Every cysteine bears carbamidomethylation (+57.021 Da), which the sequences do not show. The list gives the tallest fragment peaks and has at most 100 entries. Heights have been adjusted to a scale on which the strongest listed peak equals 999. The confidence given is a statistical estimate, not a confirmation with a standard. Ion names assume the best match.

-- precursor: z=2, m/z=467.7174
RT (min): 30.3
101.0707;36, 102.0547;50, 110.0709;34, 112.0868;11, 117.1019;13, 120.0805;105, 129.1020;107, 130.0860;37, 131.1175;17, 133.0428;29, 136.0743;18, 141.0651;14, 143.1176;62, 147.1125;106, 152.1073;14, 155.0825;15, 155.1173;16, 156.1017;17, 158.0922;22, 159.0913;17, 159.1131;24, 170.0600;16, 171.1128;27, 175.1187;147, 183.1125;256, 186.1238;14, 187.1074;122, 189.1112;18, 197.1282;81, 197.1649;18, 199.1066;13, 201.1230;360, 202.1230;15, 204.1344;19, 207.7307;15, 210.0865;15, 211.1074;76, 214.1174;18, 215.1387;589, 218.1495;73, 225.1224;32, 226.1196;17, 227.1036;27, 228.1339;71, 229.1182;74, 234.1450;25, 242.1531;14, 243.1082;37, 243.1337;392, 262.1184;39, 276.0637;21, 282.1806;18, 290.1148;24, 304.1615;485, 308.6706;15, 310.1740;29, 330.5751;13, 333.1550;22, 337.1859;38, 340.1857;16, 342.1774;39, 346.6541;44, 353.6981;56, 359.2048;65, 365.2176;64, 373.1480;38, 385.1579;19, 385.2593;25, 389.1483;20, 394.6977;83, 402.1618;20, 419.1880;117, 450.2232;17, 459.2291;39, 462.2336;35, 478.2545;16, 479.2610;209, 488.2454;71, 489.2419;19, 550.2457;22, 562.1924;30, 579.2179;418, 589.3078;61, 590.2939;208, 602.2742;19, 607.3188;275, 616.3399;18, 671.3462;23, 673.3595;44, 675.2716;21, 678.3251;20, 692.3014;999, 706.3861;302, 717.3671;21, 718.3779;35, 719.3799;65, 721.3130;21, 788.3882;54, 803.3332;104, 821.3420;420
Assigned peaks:
* 175.12 = y1 +R
* 304.16 = y2 +E
* 419.19 = y3 +D
* 579.22 = y4 +C
* 290.11 = y4++
* 692.30 = y5 +L
* 346.65 = y5++
* 821.34 = y6 +E
* 243.13 = b2 +LE
* 158.09 = y1-NH3
* 402.16 = y3-NH3
* 562.19 = y4-NH3
* 675.27 = y5-NH3
* 803.33 = y6-H2O
* 225.12 = b2-H2O
* 215.14 = a2
* 276.06 = CD internal
* 389.15 = LCD internal
* 102.05 = immonium E
* 112.09 = immonium R-NH3
* 133.04 = immonium C(cam)
Proposed peptide: LELCDER
Assignment confidence: near certain
Formula: C37H63N11O15S
Theoretical neutral mass: 933.4226 Da
Mass error: -2.5 ppm
Share of listed intensity explained: 48%
Bond coverage: 6 of 6
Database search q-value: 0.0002
Source protein: Cytochrome b-c1 complex subunit 6, mitochondrial (UQCRH, P07919)
Protein's organism: Homo sapiens

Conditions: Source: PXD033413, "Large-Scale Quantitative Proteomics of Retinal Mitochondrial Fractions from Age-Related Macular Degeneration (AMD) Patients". Species sampled: Homo sapiens. The sample: material: retinal pigment epithelium, organelle-enriched fraction; clinical group: no AMD (Minnesota Grading System stage 1). Proteins were subjected to digestion with trypsin. Acquired on Orbitrap Fusion Lumos.